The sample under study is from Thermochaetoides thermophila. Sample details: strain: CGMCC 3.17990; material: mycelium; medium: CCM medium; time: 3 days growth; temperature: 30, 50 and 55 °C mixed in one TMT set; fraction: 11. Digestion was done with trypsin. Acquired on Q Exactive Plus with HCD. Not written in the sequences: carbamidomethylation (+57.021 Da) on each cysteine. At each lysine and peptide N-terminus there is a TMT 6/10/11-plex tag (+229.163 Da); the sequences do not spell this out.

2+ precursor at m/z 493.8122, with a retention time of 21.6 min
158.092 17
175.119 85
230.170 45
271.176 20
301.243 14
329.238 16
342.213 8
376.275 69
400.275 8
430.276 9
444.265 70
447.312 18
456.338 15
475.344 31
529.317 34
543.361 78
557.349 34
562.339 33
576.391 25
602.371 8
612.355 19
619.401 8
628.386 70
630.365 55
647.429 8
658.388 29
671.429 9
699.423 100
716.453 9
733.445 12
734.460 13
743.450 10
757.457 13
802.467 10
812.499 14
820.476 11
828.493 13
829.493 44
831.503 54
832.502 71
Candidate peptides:
- VDIAALR [uncertain, 50%]
- VDIAAIR [uncertain, 50%]
Observed mass: 985.610 Da
Identified fragments (best match):
| m/z | ion |
|---|---|
| 699.42 | b5 |
| 175.12 | y1 |
| 543.36 | y5 |
| 444.27 | b2 |
| 628.39 | b4 |
| 230.17 | intact tag |
| 557.35 | b3 |
| 658.39 | y6 |
| 271.18 | y2-17 |
| 158.09 | y1-17 |
| 329.24 | b1 |
| 301.24 | a1 |
| 812.50 | b6 |
| 671.43 | a5 |
| 430.28 | y4 |
| 342.21 | y3-17 |
Further peaks fit a co-eluting peptide: GLETISATVK, charge 3, m/z 492.97; its peaks: y1 376.28, b2 400.28, y2 475.34, b3 529.32, y3 576.39, b4 630.37, y4 647.43, y5 734.46, b5 743.45